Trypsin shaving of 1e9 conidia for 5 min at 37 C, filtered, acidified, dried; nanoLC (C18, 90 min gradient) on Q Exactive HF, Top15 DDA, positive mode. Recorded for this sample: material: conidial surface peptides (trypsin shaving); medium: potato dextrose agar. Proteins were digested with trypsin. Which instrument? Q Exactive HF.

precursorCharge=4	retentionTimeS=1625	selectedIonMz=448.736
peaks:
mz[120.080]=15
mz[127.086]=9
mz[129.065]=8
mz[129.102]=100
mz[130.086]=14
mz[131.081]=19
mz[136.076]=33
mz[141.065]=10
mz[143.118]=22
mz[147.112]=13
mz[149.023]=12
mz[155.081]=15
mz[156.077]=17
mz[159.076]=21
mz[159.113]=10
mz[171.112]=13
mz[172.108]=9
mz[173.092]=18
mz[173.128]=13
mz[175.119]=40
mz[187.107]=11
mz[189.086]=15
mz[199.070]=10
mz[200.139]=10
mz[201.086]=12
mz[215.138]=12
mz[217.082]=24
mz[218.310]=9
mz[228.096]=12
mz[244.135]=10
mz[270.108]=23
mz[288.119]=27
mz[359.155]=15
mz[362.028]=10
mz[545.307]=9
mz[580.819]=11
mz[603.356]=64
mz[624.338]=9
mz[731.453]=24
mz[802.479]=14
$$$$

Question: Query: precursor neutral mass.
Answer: The expression (m/z − 1.00728) × 4 evaluates to 1790.915 Da.

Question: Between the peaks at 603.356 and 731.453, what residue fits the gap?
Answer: With a residue mass of 128.095, lysine (K) matches the gap of 128.097.

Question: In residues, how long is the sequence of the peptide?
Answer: 19 residues long.

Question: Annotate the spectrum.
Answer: 603.356 -> y6; 175.119 -> y1; 288.119 -> b3; 731.453 -> y7; 270.108 -> b3-H2O; 159.076 -> b2; 131.081 -> a2; 359.155 -> b4; 580.819 -> y12++; 141.065 -> b2-H2O; 624.338 -> y13++; 545.307 -> y11++

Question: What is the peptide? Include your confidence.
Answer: ASEAVSSAADTAKGAATKR (confidence 99%)

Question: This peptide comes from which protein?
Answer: Calnexin homolog (AFUA_4G12850, Q6Q487, Aspergillus fumigatus), residues 538 to 556; number of other genes with the same peptide: 5.

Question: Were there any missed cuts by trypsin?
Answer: 2, namely after K13 and K18.